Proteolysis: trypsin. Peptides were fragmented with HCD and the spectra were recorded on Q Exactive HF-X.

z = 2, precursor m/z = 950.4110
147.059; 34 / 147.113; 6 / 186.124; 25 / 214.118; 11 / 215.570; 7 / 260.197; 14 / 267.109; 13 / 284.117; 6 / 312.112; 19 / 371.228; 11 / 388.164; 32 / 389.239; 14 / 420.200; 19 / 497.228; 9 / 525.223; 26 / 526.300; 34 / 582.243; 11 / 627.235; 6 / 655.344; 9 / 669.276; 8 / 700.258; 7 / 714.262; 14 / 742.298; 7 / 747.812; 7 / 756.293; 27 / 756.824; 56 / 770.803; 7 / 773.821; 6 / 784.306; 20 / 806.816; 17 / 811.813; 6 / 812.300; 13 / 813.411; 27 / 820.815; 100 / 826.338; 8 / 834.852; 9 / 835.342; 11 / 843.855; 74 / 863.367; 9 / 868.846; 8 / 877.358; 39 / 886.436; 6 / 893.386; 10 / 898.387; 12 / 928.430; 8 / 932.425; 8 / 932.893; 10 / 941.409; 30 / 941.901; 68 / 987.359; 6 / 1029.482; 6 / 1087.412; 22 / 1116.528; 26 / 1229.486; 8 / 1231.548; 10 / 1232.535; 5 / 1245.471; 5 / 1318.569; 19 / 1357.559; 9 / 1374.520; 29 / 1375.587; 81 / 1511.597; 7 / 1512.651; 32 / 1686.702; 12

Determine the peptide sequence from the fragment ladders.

The neutral mass is 1898.807 Da for the 2+ precursor at m/z 950.4110.

Start at 19.018 (water plus a proton) and follow the y series from the C-terminus:
y1 147.113: +128.095 = K
y2 260.197: +113.084 = L/I
y3 389.239: +129.042 = E
y4 526.300: +137.061 = H
y5 655.344: +129.044 = E
y7 813.411: +158.067 = possibly A + S, or G + T
y8 928.430: +115.019 = D
y9 1029.482: +101.052 = T
y10 1116.528: +87.046 = S
y11 1231.548: +115.020 = D
y12 1318.569: +87.021 = S
y13 1375.587: +57.018 = G
y14 1512.651: +137.064 = H
y 1686.702: +174.051 = perhaps S + S
Between the last y ion and the whole peptide (MH+): 213.11 = possibly G + R, or N + V

b series from the N-terminal end, starting value H+ (1.007):
b2 214.118: +213.111 = possibly G + R, or N + V
b 388.164: +174.046 = perhaps S + S
b 525.223: +137.059 = H
b 582.243: +57.020 = G
b 669.276: +87.033 = S
b 784.306: +115.030 = D
b 1087.412: +303.106 = an unread stretch
b 1245.471: +158.059 = possibly A + S, or G + T
b 1374.520: +129.049 = E
b 1511.597: +137.077 = H
The gap from the last b ion to the whole peptide (MH+, less water) is 370.21, which corresponds to an unread stretch

These singly charged ions give only part of the sequence: <gap 213.111><gap 174.046>HGSDSTD<gap 158.059>EHELK. L = Leu or Ile.

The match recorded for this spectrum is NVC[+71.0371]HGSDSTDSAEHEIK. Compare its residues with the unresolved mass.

- NV: calculated 213.111, observed 213.111
- C[+71.0371]: calculated 174.046, observed 174.046
- SA: calculated 158.069, observed 158.059
The peptide's calculated mass is 1898.806 Da.

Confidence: 90%
Marked peaks:
820.815	b15 2+
1375.587	y13
843.855	y15 2+
941.901	p-NH3 2+
756.824	y14 2+
877.358	b16 2+
526.300	y4
388.164	b3
1512.651	y14
941.409	p-H2O 2+
1374.520	b13
813.411	y7
756.293	b14 2+
525.223	b4
1116.528	y10
186.124	a2
1087.412	b10
784.306	b7
312.112	int C[+71.0371]H
1318.569	y12
389.239	y3
260.197	y2
812.300	b15-NH3 2+
267.109	int EH
1686.702	y15
582.243	b5
835.342	y15-NH3 2+
214.118	b2
371.228	y3-H2O
1231.548	y11
893.386	y16 2+
497.228	a4
655.344	y5
834.852	y15-H2O 2+
928.430	y8
669.276	b6
868.846	b16-NH3 2+
1511.597	b14
1029.482	y9
811.813	b15-H2O 2+
147.113	y1
284.117	int C[+71.0371]H-CO
1245.471	b12